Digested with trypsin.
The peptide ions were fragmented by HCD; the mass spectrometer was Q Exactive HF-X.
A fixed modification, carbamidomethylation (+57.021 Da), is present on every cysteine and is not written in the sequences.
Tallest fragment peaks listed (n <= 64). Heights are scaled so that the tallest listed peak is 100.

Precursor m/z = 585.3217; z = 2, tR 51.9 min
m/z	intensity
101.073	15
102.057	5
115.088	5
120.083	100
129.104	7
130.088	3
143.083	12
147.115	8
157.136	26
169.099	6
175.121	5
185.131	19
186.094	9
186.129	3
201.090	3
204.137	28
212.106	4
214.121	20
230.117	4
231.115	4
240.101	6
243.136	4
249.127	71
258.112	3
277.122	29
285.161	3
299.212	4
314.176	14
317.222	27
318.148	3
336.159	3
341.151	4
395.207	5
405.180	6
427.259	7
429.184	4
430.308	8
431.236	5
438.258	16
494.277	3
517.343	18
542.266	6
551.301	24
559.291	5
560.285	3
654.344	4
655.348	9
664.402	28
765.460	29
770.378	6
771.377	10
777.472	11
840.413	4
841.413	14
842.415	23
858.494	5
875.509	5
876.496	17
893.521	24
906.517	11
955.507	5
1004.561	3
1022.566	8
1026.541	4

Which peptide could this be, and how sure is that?
FEQTFSILGK
Match confidence: 99%

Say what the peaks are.
101.073,imm. Q
102.057,imm. E
120.083,imm. F
129.104,y1-H2O
130.088,y1-NH3
147.115,y1
204.137,y2
212.106,int. QT-H2O
230.117,int. QT
240.101,int. EQ-H2O
249.127,a2
258.112,int. EQ
277.122,b2
299.212,y3-H2O
317.222,y3
318.148,int. TFS-H2O
336.159,int. TFS
405.180,b3
430.308,y4
438.258,y8-H2O 2+
517.343,y5
765.460,y7
875.509,y8-H2O
876.496,y8-NH3
893.521,y8
1004.561,y9-H2O
1022.566,y9

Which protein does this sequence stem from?
Transcriptional regulator (CKN69_13060, A0A4R9CGL8, Carnobacterium divergens), residues 15 to 24 (shared; other genes: 1).

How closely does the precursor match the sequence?
Theoretical m/z = 585.3137, thus error = +13.7 ppm.

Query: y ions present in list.
y1, y2, y3, y4, y5, y7, y8 and y9.